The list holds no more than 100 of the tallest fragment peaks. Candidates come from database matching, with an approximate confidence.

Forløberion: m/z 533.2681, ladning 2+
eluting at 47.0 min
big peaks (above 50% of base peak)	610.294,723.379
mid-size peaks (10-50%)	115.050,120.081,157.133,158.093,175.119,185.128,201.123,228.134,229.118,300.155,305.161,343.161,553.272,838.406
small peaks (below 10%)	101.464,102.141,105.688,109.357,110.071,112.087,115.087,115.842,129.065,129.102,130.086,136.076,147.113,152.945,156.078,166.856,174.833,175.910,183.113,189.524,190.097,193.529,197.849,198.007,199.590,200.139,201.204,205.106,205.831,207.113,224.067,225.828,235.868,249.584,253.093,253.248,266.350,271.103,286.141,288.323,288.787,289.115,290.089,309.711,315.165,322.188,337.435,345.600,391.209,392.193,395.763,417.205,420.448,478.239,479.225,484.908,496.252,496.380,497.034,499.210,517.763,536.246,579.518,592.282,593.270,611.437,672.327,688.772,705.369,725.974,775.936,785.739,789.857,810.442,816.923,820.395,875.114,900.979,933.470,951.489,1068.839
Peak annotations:
ion	m/z
immonium R-NH3	112.087
b1	115.050
immonium F	120.081
y1-NH3	158.093
y1	175.119
a2	200.139
internal-LD-CO	201.123
b2	228.134
internal-LD	229.118
internal-DLG	286.141
internal-GGSS	289.115
y2-NH3	305.161
a3	315.165
y2	322.188
b3	343.161
y3-H2O	391.209
y3-NH3	392.193
y4-H2O	478.239
y4-NH3	479.225
y4	496.252
y5-NH3	536.246
y5	553.272
y6-H2O	592.282
y6-NH3	593.270
y6	610.294
y7-H2O	705.369
y7	723.379
y8-H2O	820.395
y8	838.406
y9-H2O	933.470
y9	951.489
Best hit: [Carbamyl]-ALDLGGSSFR, near certain
Mods: carbamylation on the N-terminus
Intensity explained: 69%
Backbone bonds with an ion: 8 of 9
Protein: Hexokinase-1 (HK1, P19367)
Position in protein: 82-91
Protein's organism: Homo sapiens
Order not shown by the fragments: none

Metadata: The origin of the sample is Homo sapiens. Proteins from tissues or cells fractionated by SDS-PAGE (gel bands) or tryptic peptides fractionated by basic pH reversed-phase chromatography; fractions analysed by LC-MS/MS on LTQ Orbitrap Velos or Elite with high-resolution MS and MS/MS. Sample conditions: clinical group: histologically normal; time: adult; material: monocytes; extract: basic reversed-phase peptide fractionation; method: basic reversed-phase fractionation, LTQ Orbitrap Velos; fraction: 09. Acquired with HCD fragmentation.